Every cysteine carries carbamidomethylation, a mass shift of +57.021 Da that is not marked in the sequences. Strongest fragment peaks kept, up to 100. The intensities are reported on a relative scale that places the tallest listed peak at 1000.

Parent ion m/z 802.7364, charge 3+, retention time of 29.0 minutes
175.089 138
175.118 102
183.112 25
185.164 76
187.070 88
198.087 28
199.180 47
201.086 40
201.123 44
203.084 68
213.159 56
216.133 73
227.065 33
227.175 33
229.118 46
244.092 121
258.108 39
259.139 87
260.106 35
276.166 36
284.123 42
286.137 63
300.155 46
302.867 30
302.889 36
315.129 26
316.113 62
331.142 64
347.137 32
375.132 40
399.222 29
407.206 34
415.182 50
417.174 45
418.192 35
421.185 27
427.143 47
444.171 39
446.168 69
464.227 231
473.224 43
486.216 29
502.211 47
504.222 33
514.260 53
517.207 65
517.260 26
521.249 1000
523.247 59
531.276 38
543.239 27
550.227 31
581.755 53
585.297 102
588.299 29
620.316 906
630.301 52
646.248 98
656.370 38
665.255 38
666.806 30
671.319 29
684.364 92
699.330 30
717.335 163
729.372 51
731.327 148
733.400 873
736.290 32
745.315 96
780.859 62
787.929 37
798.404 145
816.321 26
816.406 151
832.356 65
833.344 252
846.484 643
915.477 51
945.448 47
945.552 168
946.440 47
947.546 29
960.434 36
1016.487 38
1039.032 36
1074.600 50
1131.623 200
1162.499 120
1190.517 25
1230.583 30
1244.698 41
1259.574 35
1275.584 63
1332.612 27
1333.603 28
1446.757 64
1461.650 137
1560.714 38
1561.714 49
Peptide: AMQDAEVSKSDIGEVILVGGMTR
Posterior probability: 0.99
PTMs: none; Precursor mass error: -2.4 ppm; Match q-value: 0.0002; Taxon: Mus musculus
Assigned peaks: [(175.089, "a2"), (175.118, "y1"), (185.164, "internal-VI-CO"), (187.070, "internal-DA"), (199.180, "internal-IL-CO"), (201.086, "internal-AE"), (201.123, "internal-EV-CO"), (203.084, "b2"), (213.159, "internal-VI"), (216.133, "internal-SK"), (227.175, "internal-IL"), (229.118, "internal-EV"), (244.092, "internal-QD"), (259.139, "y2-NH3"), (260.106, "internal-MQ"), (276.166, "y2"), (286.137, "internal-DIG"), (300.155, "internal-AEV"), (315.129, "internal-QDA"), (316.113, "internal-DAE"), (331.142, "b3"), (347.137, "internal-GGMT"), (375.132, "internal-MQD"), (399.222, "internal-IGEV"), (407.206, "y3"), (415.182, "internal-DAEV"), (418.192, "internal-SKSD"), (444.171, "internal-QDAE"), (446.168, "b4"), (464.227, "y4"), (504.222, "y5-NH3"), (517.207, "b5"), (521.249, "y5"), (581.755, "b11^2"), (620.316, "y6"), (646.248, "b6"), (666.806, "b13^2"), (731.327, "b14^2"), (733.400, "y7"), (745.315, "b7"), (780.859, "b15^2"), (787.929, "y15^2"), (846.484, "y8"), (945.552, "y9"), (960.434, "b9"), (1074.600, "y10"), (1131.623, "y11"), (1162.499, "b11"), (1244.698, "y12"), (1275.584, "b12"), (1332.612, "b13"), (1446.757, "y14"), (1461.650, "b14"), (1560.714, "b15"), (1561.714, "b15 iso1")]

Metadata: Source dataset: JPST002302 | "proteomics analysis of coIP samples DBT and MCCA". Sample species: Mus musculus. The enzyme used for digestion was trypsin. Measured on Q Exactive (HCD).